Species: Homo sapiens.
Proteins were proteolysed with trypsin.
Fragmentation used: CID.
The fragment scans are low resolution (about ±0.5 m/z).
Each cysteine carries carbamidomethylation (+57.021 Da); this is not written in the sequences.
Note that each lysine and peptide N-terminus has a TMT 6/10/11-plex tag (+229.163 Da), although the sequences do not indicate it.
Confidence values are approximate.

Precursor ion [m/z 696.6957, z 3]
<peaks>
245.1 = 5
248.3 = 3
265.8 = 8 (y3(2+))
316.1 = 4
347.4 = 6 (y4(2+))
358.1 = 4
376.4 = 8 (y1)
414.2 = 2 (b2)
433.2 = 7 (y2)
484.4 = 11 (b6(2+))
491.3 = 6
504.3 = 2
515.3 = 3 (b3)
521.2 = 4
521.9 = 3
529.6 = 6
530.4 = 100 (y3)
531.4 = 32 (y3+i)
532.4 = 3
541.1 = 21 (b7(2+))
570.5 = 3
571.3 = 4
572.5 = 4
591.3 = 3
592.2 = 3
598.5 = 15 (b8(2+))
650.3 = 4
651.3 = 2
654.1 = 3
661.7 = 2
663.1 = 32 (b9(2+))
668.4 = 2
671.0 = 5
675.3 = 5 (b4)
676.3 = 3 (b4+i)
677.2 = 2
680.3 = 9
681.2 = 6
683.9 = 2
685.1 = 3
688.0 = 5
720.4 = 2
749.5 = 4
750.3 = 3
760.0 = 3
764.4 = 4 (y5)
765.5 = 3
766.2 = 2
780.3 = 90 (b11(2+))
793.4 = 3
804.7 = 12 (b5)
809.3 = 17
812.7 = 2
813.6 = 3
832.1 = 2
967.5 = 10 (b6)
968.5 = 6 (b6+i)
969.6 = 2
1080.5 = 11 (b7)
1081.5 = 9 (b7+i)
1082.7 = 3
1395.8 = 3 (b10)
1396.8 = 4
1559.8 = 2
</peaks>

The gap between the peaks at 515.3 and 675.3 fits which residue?
The spacing of 160.0 matches cysteine (C) with carbamidomethylation, whose residue mass is 160.0.

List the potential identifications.
  AITCEYLDEAYPGK: 99%

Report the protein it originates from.
Glutathione S-transferase omega-1 (GSTO1, P78417), residues 87 to 100.

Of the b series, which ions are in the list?
b2, b3, b4, b5, b6, b7, b8, b9, b10 and b11.